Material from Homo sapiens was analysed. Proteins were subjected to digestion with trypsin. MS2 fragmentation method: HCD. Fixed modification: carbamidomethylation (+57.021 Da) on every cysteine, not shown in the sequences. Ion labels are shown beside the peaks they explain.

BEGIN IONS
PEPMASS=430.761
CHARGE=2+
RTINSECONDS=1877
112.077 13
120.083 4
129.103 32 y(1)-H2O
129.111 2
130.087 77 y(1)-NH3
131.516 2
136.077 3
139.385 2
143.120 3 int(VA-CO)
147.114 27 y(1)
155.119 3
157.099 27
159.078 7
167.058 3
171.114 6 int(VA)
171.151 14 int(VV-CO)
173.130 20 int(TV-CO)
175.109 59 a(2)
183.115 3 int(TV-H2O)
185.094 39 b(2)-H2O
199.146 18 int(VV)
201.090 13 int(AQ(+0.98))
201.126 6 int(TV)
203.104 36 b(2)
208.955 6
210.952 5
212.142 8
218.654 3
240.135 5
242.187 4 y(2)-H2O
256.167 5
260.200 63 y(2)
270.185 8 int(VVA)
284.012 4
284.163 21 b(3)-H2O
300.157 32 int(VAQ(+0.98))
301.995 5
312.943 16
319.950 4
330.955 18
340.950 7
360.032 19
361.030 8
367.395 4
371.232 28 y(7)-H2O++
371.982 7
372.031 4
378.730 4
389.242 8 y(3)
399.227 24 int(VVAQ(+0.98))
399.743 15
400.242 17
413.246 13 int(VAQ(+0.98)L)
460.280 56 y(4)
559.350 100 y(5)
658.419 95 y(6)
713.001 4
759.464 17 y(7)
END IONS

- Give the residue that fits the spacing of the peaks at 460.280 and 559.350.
  It works out to 99.070, which fits valine (V) (residue mass 99.068).

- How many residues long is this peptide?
  Length: 8 residues.

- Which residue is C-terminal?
  Lysine, written K.

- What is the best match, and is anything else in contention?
  1. TTVVAQ(+0.98)LK (99%)

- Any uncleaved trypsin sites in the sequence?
  Missed cleavages: none.

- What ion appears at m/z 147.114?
  Peak m/z 147.114 -> y(1): the last residue (K), charge 1+.